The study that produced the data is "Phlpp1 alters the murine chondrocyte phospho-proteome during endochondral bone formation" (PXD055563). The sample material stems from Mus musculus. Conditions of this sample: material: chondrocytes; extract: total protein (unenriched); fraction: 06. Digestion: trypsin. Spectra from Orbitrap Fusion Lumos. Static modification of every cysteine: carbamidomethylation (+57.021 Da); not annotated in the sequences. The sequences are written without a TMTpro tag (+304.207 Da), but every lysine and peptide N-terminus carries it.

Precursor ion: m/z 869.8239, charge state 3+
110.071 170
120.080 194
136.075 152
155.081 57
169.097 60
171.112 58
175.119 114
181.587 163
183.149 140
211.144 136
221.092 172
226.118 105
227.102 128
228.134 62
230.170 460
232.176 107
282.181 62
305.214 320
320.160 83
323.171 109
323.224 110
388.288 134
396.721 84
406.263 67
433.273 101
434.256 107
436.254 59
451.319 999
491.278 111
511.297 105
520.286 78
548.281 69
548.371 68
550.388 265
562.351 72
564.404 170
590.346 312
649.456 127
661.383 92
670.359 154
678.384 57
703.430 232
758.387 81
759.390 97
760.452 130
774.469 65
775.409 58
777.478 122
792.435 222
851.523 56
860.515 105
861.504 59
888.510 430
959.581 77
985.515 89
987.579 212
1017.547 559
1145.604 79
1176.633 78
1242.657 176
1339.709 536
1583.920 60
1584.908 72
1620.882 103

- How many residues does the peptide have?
  It contains 24 residues.

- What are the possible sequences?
  - EGVLGQVPLAPPQPGAPPSPAPAR | 99%

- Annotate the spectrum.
  175.119 is y1 | 226.118 is internal PGA | 282.181 is internal PLA | 305.214 is whole tag | 323.171 is internal PPQ | 396.721 is y8(2+) | 406.263 is a1 | 434.256 is b1 | 491.278 is b2 | 511.297 is y5 | 548.281 is internal PPQPGA | 562.351 is a3 | 590.346 is b3 | 670.359 is y14(2+) | 703.430 is b4 | 760.452 is b5 | 775.409 is y8-NH3 | 792.435 is y8 | 860.515 is a6 | 888.510 is b6 | 959.581 is a7 | 987.579 is b7 | 1017.547 is y11 | 1145.604 is y12 | 1242.657 is y13 | 1339.709 is y14 | 1620.882 is y17